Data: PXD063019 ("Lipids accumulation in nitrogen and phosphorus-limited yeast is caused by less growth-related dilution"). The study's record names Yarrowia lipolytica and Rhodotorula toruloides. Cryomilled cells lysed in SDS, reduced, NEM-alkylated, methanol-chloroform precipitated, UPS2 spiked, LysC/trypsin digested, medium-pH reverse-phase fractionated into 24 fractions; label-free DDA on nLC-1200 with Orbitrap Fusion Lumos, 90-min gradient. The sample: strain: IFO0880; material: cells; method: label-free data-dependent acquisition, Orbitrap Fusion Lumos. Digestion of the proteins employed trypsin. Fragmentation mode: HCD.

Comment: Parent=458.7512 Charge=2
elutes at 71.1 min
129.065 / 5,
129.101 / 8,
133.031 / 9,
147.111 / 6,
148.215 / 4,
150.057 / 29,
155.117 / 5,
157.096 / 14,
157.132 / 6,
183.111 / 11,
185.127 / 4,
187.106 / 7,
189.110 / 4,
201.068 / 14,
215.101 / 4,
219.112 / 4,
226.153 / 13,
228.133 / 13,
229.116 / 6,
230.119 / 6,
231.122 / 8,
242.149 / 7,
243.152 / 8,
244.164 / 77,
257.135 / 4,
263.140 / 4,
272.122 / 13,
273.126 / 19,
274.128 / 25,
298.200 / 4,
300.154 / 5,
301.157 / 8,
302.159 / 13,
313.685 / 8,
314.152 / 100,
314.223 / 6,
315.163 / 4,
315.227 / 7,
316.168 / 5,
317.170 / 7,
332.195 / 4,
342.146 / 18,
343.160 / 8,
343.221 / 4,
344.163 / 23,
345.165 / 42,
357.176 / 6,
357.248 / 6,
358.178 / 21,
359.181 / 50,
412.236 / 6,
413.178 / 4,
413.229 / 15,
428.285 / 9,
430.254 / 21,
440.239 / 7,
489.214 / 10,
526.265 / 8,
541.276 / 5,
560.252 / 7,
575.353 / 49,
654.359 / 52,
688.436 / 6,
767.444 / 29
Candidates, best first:
* C[+125.0477]LFAIPK, confident, 99%
Modified residues: N-ethylmaleimide on C1
Precursor error: -1.1 ppm
Backbone bonds with an ion: 6 of 6
Residues whose order the peaks leave open: none
Peak labels:
129.065 / 5 ?,
129.101 / 8 y(1)-H2O,
133.031 / 9 ?,
147.111 / 6 y(1),
148.215 / 4 ?,
150.057 / 29 ?,
155.117 / 5 ?,
157.096 / 14 ?,
157.132 / 6 ?,
183.111 / 11 ?,
185.127 / 4 ?,
187.106 / 7 ?,
189.110 / 4 ?,
201.068 / 14 a(1),
215.101 / 4 ?,
219.112 / 4 ?,
226.153 / 13 y(2)-H2O,
228.133 / 13 ?,
229.116 / 6 ?,
230.119 / 6 ?,
231.122 / 8 ?,
242.149 / 7 ?,
243.152 / 8 ?,
244.164 / 77 y(2),
257.135 / 4 ?,
263.140 / 4 ?,
272.122 / 13 ?,
273.126 / 19 ?,
274.128 / 25 ?,
298.200 / 4 ?,
300.154 / 5 ?,
301.157 / 8 ?,
302.159 / 13 ?,
313.685 / 8 ?,
314.152 / 100 a(2),
314.223 / 6 ?,
315.163 / 4 ?,
315.227 / 7 ?,
316.168 / 5 ?,
317.170 / 7 ?,
332.195 / 4 internal LFA,
342.146 / 18 b(2),
343.160 / 8 ?,
343.221 / 4 ?,
344.163 / 23 ?,
345.165 / 42 ?,
357.176 / 6 ?,
357.248 / 6 y(3),
358.178 / 21 ?,
359.181 / 50 ?,
412.236 / 6 ?,
413.178 / 4 ?,
413.229 / 15 ?,
428.285 / 9 y(4),
430.254 / 21 ?,
440.239 / 7 ?,
489.214 / 10 b(3),
526.265 / 8 ?,
541.276 / 5 ?,
560.252 / 7 b(4),
575.353 / 49 y(5),
654.359 / 52 ?,
688.436 / 6 y(6),
767.444 / 29 ?